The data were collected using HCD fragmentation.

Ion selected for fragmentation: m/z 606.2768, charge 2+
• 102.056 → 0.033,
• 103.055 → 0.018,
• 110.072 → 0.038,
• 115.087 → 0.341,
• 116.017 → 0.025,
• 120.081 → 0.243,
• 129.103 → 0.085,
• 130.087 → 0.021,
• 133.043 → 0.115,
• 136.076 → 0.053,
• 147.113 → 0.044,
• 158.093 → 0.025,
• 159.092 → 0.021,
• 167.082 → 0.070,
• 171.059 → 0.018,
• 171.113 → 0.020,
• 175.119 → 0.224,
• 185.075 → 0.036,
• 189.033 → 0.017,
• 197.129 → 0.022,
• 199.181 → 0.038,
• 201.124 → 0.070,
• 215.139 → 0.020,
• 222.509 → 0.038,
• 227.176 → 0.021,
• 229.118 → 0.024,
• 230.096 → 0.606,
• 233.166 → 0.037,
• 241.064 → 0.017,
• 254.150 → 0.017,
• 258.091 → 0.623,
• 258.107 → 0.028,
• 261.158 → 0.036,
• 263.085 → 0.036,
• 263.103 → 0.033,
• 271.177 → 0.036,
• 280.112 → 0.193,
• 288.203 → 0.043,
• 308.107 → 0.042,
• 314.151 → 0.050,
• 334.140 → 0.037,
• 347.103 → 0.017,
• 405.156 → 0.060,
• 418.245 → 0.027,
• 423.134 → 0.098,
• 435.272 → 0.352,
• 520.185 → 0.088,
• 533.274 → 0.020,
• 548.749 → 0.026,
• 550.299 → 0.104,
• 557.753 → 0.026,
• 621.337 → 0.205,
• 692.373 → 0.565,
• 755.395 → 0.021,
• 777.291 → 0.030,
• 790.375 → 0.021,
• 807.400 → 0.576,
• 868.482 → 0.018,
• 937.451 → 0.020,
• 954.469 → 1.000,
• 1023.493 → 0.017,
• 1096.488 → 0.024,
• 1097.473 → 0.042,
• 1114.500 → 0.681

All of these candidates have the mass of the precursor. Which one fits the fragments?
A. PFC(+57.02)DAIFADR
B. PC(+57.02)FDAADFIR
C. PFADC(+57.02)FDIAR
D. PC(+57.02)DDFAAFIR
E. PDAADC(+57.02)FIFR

Option B: PC(+57.02)FDAADFIR. Ion types: b and y; matched: 8 for A, 14 for B, 4 for C, 8 for D and 5 for E.

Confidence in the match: 99%
Fragment assignments: {"954.469": "y8", "1114.500": "y9", "258.091": "b2", "230.096": "a2", "807.400": "y7", "692.373": "y6", "435.272": "y3", "120.081": "imm(F)", "175.119": "y1", "621.337": "y5", "280.112": "internal C(+57.02)F-CO", "133.043": "imm(C(cam))", "550.299": "y4", "423.134": "internal C(+57.02)FD", "520.185": "b4", "405.156": "b3", "288.203": "y2", "308.107": "internal C(+57.02)F", "1097.473": "y9-NH3", "334.140": "internal FDA", "233.166": "internal FI-CO", "271.177": "y2-NH3", "261.158": "internal FI", "263.103": "internal FD", "777.291": "b7", "258.107": "internal DAA", "418.245": "y3-NH3", "548.749": "y9-H2O^2+", "557.753": "y9^2+", "158.093": "y1-NH3", "1096.488": "y9-H2O", "790.375": "y7-NH3", "533.274": "y4-NH3", "937.451": "y8-NH3"}